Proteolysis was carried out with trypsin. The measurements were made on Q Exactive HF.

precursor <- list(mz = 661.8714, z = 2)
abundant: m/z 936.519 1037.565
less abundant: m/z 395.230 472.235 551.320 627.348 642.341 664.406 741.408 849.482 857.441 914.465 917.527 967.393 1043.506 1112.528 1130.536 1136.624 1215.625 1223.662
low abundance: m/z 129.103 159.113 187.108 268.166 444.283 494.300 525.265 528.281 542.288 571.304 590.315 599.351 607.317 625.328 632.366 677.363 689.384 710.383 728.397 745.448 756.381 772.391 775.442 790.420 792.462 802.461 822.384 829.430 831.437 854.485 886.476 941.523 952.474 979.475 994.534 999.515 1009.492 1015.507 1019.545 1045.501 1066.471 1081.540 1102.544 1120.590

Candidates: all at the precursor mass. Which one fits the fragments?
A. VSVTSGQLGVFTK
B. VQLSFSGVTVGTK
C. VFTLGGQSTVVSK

(A)
The b and y ion matches total 11 for A, 1 for B and 2 for C.

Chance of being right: 0.99
Marked peaks: y3+ = 395.23; y4+ = 494.30; y5+ = 551.32; y6+ = 664.41; y7+ = 792.46; y8+ = 849.48; y9+ = 936.52; y10+ = 1037.57; y11+ = 1136.62; y12+ = 1223.66; b2+ = 187.11; y1-H2O+ = 129.10; y7-NH3+ = 775.44; y10-H2O+ = 1019.55; b3-H2O+ = 268.17; a2+ = 159.11
Probable co-eluting peptide: ERELVTEGESIVAVHGMK [z=3] - y4+ = 472.24; b4+ = 528.28; y5+ = 571.30; b5+ = 627.35; y6+ = 642.34; b6+ = 728.40; y7+ = 741.41; b7+ = 857.44; b8+ = 914.47; y9+ = 941.52; b9+ = 1043.51; b10+ = 1130.54